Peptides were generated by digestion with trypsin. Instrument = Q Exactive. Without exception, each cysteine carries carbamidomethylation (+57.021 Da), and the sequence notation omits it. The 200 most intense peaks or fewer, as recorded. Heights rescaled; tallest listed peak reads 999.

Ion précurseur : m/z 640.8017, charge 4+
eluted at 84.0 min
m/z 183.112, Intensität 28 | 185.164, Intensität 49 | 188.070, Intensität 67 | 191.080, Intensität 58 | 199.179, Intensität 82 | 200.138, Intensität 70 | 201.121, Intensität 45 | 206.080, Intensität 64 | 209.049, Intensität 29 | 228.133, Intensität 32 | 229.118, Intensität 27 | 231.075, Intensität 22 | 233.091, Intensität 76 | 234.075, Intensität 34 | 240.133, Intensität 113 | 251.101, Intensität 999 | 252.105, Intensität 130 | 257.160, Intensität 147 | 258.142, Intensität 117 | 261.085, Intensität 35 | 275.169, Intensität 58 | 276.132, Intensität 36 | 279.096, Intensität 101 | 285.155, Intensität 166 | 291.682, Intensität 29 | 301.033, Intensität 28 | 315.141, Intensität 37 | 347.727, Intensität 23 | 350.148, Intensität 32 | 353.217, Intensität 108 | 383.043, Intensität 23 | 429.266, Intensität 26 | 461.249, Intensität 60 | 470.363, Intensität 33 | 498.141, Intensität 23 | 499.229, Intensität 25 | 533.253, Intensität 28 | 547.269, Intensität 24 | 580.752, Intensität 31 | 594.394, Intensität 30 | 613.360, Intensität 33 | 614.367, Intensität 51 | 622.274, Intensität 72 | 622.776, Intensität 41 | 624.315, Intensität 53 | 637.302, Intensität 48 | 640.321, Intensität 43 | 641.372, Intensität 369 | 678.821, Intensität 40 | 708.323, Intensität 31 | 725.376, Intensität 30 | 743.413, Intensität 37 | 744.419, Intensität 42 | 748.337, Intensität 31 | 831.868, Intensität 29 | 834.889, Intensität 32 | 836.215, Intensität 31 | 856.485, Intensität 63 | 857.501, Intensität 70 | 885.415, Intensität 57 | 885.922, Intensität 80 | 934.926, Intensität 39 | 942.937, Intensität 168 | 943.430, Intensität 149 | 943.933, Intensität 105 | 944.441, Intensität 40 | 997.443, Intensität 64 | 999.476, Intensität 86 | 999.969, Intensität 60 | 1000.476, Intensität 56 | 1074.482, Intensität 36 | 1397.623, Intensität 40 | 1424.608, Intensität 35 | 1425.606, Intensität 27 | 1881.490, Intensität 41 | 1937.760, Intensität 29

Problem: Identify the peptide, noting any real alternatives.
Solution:
- DYGNLIDTFRPGHADYTYWQK, 0.99

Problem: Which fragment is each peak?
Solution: 200.138 int NL-CO, 201.121 int ID-CO, 228.133 int NL, 229.118 int ID, 251.101 a2, 252.105 a2 isotope, 257.160 y2-H2O, 258.142 y2-NH3, 261.085 b2-H2O, 275.169 y2, 279.096 b2, 285.155 int GNL, 315.141 int WQ, 350.148 int YW, 461.249 y3, 624.315 y4, 708.323 y5-NH3, 725.376 y5, 834.889 y13 2+, 885.415 y14 2+, 885.922 y14 2+ isotope, 942.937 y15 2+, 999.476 y16 2+, 999.969 y16 2+ isotope, 1000.476 y16 2+ 2nd isotope, 1074.482 y8

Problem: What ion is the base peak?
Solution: Assignment for m/z 251.101: a2, i.e. the first 2 residues (DY), charge 1+, minus CO.